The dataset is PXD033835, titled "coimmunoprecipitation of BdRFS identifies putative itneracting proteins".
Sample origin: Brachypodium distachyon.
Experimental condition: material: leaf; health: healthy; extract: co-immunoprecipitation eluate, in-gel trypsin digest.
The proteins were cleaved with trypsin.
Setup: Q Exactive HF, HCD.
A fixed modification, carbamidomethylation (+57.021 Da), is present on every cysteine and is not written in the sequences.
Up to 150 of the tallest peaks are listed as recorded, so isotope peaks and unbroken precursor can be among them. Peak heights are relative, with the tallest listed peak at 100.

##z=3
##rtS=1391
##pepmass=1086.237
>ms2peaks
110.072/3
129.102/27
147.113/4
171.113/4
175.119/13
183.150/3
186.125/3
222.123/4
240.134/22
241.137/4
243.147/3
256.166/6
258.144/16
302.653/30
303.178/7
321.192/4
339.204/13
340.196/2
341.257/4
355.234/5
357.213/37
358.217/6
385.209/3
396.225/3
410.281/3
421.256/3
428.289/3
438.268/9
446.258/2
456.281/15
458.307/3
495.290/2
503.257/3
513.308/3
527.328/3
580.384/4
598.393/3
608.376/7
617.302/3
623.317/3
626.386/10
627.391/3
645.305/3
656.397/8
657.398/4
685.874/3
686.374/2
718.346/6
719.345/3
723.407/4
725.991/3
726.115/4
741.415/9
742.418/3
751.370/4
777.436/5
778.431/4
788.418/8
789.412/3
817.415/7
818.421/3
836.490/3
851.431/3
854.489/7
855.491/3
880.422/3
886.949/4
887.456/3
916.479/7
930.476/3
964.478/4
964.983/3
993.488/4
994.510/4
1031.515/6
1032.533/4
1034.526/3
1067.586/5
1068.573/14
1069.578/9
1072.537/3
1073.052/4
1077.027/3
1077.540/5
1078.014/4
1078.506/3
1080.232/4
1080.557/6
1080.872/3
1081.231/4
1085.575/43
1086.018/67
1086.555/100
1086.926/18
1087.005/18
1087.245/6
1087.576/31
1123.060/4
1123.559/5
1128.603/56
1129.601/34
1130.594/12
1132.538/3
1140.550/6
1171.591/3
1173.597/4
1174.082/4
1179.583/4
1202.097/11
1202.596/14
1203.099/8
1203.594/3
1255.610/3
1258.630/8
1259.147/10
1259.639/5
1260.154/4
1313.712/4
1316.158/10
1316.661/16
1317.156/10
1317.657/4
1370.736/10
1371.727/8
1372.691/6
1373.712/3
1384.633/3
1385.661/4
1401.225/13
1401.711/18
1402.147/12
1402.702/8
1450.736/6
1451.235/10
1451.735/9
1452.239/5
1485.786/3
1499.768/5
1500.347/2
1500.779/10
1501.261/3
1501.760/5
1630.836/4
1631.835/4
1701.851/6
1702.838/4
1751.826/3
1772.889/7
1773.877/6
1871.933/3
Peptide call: EKVVGIDLGTTNSAVAAMEGGKPTIVTNAEGAR, 99%
Modified residues: none
Chemical formula: C137H234N40O49S
Calculated mass: 3255.6769 Da
Bonds covered: 24 of 32
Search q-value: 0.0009
Taxon: Brachypodium distachyon
Termini: one end was not made by the enzyme
Residues the ladder does not order: E1-K2, N12-A14, G21-K22, P23-I25, A29-E30, G31-A32
Explained peaks:
int(GI): 171.113
y(1): 175.119
int(GK): 186.125
b(2)-H2O: 240.134
b(2)-H2O M+1: 241.137
int(GGK): 243.147
int(VVG): 256.166
b(2): 258.144
y(3): 303.178
b(3)-H2O: 339.204
int(GGKP): 340.196
b(3): 357.213
b(3) M+1: 358.217
int(VGID): 385.209
a(4): 428.289
b(4)-H2O: 438.268
b(4): 456.281
b(5)-H2O: 495.290
y(5): 503.257
b(5): 513.308
a(6): 598.393
b(6)-H2O: 608.376
y(6): 617.302
b(6): 626.386
b(6) M+1: 627.391
y(14)^2: 685.874
y(14)^2 M+1: 686.374
y(7): 718.346
y(7) M+1: 719.345
b(7)-H2O: 723.407
b(7): 741.415
b(7) M+1: 742.418
y(8): 817.415
y(8) M+1: 818.421
b(8)-H2O: 836.490
y(17)^2: 851.431
b(8): 854.489
b(8) M+1: 855.491
y(18)^2: 886.949
y(18)^2 M+1: 887.456
y(22)^2: 1072.537
parent-H2O^3: 1080.232
parent-H2O^3 M+1: 1080.557
y(23)^2: 1123.060
y(23)^2 M+1: 1123.559
y(11): 1128.603
y(11) M+1: 1129.601
y(24)^2: 1173.597
y(25)^2: 1202.097
y(25)^2 M+1: 1202.596
y(25)^2 M+2: 1203.099
y(25)^2 M+3: 1203.594
y(26)^2: 1258.630
y(13): 1313.712
y(27)^2: 1316.158
y(27)^2 M+1: 1316.661
y(27)^2 M+2: 1317.156
y(27)^2 M+3: 1317.657
y(14): 1370.736
y(28)^2: 1372.691
y(29)^2: 1401.225
y(30)^2: 1450.736
y(30)^2 M+1: 1451.235
y(30)^2 M+2: 1451.735
y(30)^2 M+3: 1452.239
y(15): 1499.768
y(15) M+1: 1500.779
y(16): 1630.836
y(16) M+1: 1631.835
y(17): 1701.851
y(18): 1772.889
y(19): 1871.933